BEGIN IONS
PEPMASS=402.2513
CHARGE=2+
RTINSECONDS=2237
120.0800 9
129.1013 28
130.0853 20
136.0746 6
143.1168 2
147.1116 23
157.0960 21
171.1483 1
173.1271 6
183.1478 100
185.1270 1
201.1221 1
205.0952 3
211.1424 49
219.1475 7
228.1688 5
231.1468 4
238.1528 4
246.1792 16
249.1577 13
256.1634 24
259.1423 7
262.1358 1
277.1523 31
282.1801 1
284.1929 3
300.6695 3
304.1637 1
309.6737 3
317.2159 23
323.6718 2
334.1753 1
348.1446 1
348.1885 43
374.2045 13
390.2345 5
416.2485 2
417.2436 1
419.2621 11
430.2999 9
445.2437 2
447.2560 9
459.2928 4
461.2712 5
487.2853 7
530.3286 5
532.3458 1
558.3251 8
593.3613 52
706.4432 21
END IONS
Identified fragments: 147.1116 is y1 +K, 246.1792 is y2 +V, 317.2159 is y3 +A, 430.2999 is y4 +L, 593.3613 is y5 +Y, 706.4432 is y6 +I, 211.1424 is b2 +PI, 374.2045 is b3 +Y, 487.2853 is b4 +L, 558.3251 is b5 +A, 129.1013 is y1-H2O, 130.0853 is y1-NH3, 228.1688 is y2-H2O, 183.1478 is a2, 459.2928 is a4, 530.3286 is a5, 185.1270 is int. LA, 249.1577 is int. IY-CO, 277.1523 is int. IY, 284.1929 is int. LAV, 348.1885 is int. YLA, 390.2345 is int. IYL, 447.2560 is int. YLAV, 461.2712 is int. IYLA, 136.0746 is Imm-Y
Possible peptides:
- PIYLAVK, very high, 99%
Mass error: -9.0 ppm
Precursor neutral mass: 802.488 Da
Order not shown by the fragments: none

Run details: Organism of origin: Homo sapiens. For these spectra the fragmentation method was HCD.